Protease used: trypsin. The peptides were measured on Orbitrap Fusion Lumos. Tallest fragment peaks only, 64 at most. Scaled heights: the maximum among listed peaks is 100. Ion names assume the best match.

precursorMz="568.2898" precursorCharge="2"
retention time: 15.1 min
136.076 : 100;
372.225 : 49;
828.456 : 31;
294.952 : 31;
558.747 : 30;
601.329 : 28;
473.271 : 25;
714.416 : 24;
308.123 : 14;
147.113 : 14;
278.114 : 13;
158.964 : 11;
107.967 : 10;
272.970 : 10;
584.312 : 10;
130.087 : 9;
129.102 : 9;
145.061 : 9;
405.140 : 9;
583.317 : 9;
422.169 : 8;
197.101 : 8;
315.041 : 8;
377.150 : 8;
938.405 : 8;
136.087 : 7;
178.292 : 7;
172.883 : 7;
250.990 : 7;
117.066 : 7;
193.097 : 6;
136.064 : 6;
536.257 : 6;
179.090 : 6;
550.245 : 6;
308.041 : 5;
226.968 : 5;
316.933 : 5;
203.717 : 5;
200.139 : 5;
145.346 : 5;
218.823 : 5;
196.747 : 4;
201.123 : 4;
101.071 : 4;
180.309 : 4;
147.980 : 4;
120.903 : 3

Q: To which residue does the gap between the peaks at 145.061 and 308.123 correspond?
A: That is a gap of 163.062, so it matches tyrosine (Y) (residue mass 163.063).

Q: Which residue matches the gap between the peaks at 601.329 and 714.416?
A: The separation is 113.087, consistent with leucine or isoleucine (L/I) at residue mass 113.084.

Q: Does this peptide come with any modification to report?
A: No reportable modification.

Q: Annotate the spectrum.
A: Imm-Q 101.071, a2 117.066, y1-18 129.102, y1-17 130.087, Imm-Y 136.076, b2 145.061, y1 147.113, internal YN 278.114, b3 308.123, y3 372.225, b4-17 405.140, b4 422.169, y4 473.271, y5-18 583.317, y5-17 584.312, y5 601.329, y6 714.416, y7 828.456

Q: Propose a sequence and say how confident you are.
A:
1. SGYNLQTPQK, confident